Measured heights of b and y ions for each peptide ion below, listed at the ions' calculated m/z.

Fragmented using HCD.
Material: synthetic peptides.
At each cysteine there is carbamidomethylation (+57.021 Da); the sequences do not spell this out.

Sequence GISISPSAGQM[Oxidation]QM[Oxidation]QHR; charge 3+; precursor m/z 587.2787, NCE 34
• 171.113 → 91 b2,
• 175.119 → 70 y1,
• 258.145 → 54 b3,
• 312.178 → 37 y2,
• 440.236 → 30 y3,
• 524.227 → 21 y8(2+),
• 559.745 → 26 y9(2+),
• 603.261 → 33 y10(2+),
• 651.788 → 100 y11(2+),
• 695.304 → 66 y12(2+),
• 715.330 → 26 y5,
• 795.362 → 9 y14(2+),
• 1047.446 → 29 y8,
• 1118.483 → 9 y9,
• 1205.515 → 11 y10

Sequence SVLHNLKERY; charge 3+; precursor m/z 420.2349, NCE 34
• 187.108 → 18 b2,
• 338.182 → 10 y2,
• 354.706 → 1 y5(2+),
• 411.727 → 9 y6(2+),
• 437.251 → 1 b4,
• 467.225 → 16 y3,
• 480.257 → 100 y7(2+),
• 536.799 → 36 y8(2+),
• 551.294 → 2 b5,
• 586.333 → 2 y9(2+),
• 595.320 → 19 y4,
• 708.404 → 21 y5,
• 822.447 → 67 y6,
• 959.506 → 4 y7

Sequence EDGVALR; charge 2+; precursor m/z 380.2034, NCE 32
• 175.119 → 33 y1,
• 245.077 → 3 b2,
• 288.203 → 19 y2,
• 302.098 → 1 b3,
• 359.240 → 100 y3,
• 458.309 → 7 y4,
• 515.330 → 36 y5,
• 630.357 → 10 y6

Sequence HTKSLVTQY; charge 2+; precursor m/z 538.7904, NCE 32
• 182.081 → 83 y1,
• 239.114 → 62 b2,
• 310.140 → 33 y2,
• 333.700 → 12 b6(2+),
• 367.209 → 20 b3,
• 384.224 → 20 b7(2+),
• 411.187 → 22 y3,
• 448.253 → 36 b8(2+),
• 454.241 → 9 b4,
• 567.325 → 27 b5,
• 666.393 → 100 b6,
• 767.441 → 47 b7,
• 838.467 → 8 y7,
• 895.500 → 21 b8,
• 939.515 → 13 y8

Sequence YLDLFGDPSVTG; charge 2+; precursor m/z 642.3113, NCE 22
• 177.087 → 100 y2,
• 276.155 → 4 y3,
• 277.155 → 12 b2,
• 392.182 → 24 b3,
• 460.240 → 38 y5,
• 505.266 → 14 b4,
• 575.267 → 6 y6,
• 632.289 → 14 y7,
• 652.334 → 20 b5,
• 709.356 → 4 b6,
• 779.357 → 14 y8,
• 824.383 → 33 b7,
• 892.441 → 2 y9,
• 1007.468 → 3 y10,
• 1008.467 → 22 b9,
• 1107.536 → 76 b10

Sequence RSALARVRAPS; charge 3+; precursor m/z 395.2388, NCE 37
• 106.050 → 4 y1,
• 203.103 → 79 y2,
• 244.140 → 10 b2,
• 274.140 → 8 y3,
• 315.178 → 100 b3,
• 328.204 → 35 b6(2+),
• 343.209 → 3 y6(2+),
• 377.738 → 18 b7(2+),
• 378.727 → 4 y7(2+),
• 428.262 → 63 b4,
• 430.241 → 20 y4,
• 435.269 → 20 y8(2+),
• 455.788 → 8 b8(2+),
• 470.788 → 48 y9(2+),
• 499.299 → 32 b5,
• 514.304 → 69 y10(2+),
• 529.309 → 46 y5,
• 754.468 → 6 b7

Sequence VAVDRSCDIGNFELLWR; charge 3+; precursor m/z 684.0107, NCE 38
• 171.113 → 52 b2,
• 175.119 → 82 y1,
• 361.198 → 34 y2,
• 452.203 → 6 b8(2+),
• 474.282 → 38 y3,
• 541.309 → 9 b5,
• 587.366 → 66 y4,
• 716.409 → 50 y5,
• 833.412 → 13 y13(2+),
• 863.477 → 34 y6,
• 890.925 → 6 y14(2+),
• 903.399 → 100 b8,
• 940.460 → 19 y15(2+),
• 975.978 → 12 y16(2+),
• 977.520 → 13 y7,
• 1016.483 → 11 b9,
• 1034.542 → 44 y8,
• 1073.504 → 14 b10,
• 1147.626 → 17 y9,
• 1187.547 → 15 b11

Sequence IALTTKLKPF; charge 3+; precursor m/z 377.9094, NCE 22
• 185.128 → 9 b2,
• 263.139 → 11 y2,
• 367.234 → 2 y6(2+),
• 391.234 → 2 y3,
• 417.758 → 10 y7(2+),
• 474.300 → 31 y8(2+),
• 504.318 → 2 y4,
• 509.818 → 100 y9(2+),
• 628.403 → 2 b6,
• 632.413 → 2 y5,
• 733.461 → 3 y6,
• 834.508 → 5 y7

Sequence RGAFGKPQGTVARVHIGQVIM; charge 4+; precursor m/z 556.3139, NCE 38
• 150.058 → 23 y1,
• 263.142 → 8 y2,
• 357.706 → 3 b7(2+),
• 432.235 → 2 b4,
• 475.941 → 2 b14(3+),
• 489.257 → 6 b5,
• 500.770 → 2 b10(2+),
• 521.627 → 37 b15(3+),
• 559.322 → 15 b16(3+),
• 578.329 → 50 b17(3+),
• 578.666 → 40 y16(3+),
• 617.352 → 20 b6,
• 621.015 → 100 b18(3+),
• 654.038 → 9 b19(3+),
• 663.873 → 4 b13(2+),
• 713.407 → 2 b14(2+),
• 781.937 → 17 b15(2+),
• 838.479 → 2 b16(2+),
• 866.990 → 12 b17(2+),
• 867.496 → 10 y16(2+),
• 931.019 → 12 b18(2+)